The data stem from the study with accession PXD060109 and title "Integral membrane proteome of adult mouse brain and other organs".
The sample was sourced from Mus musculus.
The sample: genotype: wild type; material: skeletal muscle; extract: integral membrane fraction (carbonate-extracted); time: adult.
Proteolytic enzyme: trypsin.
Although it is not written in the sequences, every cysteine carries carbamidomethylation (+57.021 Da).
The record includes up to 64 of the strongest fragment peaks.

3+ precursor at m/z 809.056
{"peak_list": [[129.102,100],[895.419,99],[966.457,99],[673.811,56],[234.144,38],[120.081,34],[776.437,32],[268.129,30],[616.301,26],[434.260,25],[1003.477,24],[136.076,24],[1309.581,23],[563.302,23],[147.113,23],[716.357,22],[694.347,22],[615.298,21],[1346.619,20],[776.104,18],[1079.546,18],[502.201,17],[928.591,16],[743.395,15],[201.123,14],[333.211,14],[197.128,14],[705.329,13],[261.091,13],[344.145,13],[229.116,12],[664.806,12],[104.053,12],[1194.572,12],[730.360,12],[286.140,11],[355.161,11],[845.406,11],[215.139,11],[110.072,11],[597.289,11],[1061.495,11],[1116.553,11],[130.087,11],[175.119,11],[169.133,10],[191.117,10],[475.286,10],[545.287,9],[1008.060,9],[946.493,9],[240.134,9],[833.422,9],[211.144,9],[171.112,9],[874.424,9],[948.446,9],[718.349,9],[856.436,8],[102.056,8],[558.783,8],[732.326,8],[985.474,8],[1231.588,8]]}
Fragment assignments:
- 102.06: imm E
- 104.05: imm M
- 129.10: y1-H2O
- 130.09: y1-NH3
- 147.11: y1
- 201.12: int TV
- 229.12: int ID
- 234.14: y2
- 261.09: int ME
- 268.13: b2-H2O
- 286.14: b2
- 333.21: y3
- 344.15: int IDD
- 355.16: b3-H2O
- 434.26: y4
- 545.29: y5-H2O
- 558.78: b9^2
- 563.30: y5
- 597.29: b5-H2O
- 615.30: b5
- 616.30: b10^2
- 664.81: b11-H2O^2
- 673.81: b11^2
- 694.35: y6
- 730.36: b12^2
- 743.40: b6
- 874.42: b7
- 895.42: y8
- 948.45: y9-H2O
- 966.46: y9
- 985.47: b8-H2O
- 1003.48: b8
- 1061.50: y19-H2O^2
- 1079.55: y10
- 1116.55: b9
- 1194.57: y11
- 1231.59: b10
- 1309.58: y12
- 1346.62: b11
Assignment: (+27.99)-EKSELKMEIDDLASNMETVSK
Reliability: 80%
Alternatives: EK(+27.99)SELKMEIDDLASNMETVSK [5%]
Too few site-determining ions to place the modification firmly.
Species: Mus musculus